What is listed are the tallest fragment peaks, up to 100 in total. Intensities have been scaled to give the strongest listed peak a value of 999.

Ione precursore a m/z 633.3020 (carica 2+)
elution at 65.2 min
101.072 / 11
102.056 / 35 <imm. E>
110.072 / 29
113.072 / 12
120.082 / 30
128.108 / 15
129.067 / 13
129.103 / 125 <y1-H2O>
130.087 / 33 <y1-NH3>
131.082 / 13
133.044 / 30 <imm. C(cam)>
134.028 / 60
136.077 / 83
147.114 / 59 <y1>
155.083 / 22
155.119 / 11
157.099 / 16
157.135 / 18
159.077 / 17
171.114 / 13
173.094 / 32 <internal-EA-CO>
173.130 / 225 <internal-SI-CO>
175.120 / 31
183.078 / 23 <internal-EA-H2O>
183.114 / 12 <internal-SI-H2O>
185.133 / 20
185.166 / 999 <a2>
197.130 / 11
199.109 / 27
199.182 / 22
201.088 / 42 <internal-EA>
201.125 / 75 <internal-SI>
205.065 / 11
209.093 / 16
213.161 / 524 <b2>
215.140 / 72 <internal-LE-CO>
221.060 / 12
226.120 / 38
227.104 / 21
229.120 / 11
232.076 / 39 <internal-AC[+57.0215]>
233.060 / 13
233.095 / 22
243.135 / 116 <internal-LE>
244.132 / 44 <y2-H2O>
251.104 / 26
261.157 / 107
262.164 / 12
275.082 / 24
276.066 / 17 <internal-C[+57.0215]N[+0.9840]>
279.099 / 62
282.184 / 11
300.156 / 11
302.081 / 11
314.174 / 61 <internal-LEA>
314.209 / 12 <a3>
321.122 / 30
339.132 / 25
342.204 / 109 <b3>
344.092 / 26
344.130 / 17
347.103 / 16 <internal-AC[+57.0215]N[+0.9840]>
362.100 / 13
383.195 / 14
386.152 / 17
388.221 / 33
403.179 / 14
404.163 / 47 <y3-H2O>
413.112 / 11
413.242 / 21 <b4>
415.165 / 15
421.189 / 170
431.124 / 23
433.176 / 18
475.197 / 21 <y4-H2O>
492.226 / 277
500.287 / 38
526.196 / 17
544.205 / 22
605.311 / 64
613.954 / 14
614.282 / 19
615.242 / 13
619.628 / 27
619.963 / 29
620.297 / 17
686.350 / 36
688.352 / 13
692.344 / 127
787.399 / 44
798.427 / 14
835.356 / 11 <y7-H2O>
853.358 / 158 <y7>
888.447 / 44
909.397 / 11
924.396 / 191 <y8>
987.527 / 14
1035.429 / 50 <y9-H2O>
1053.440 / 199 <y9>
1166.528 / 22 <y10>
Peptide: VLEAC[+57.0215]SIAC[+57.0215]N[+0.9840]K
Probability: 0.98
PTMs: carbamidomethylation on C5, carbamidomethylation on C9 and deamidation on N10; Monoisotopic mass: 1264.5792 Da; Error: +8.1 ppm; Explained intensity: 61%; Protein's organism: Homo sapiens; Observed mass: 1264.589 Da; Order not fixed by the main ion series: C5-N10

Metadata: Sample: Homo sapiens. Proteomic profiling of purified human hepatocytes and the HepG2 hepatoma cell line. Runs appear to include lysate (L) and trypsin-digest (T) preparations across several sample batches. Sample details: method: Q Exactive, LC-MS/MS. The protease used was trypsin. Fragmentation: HCD.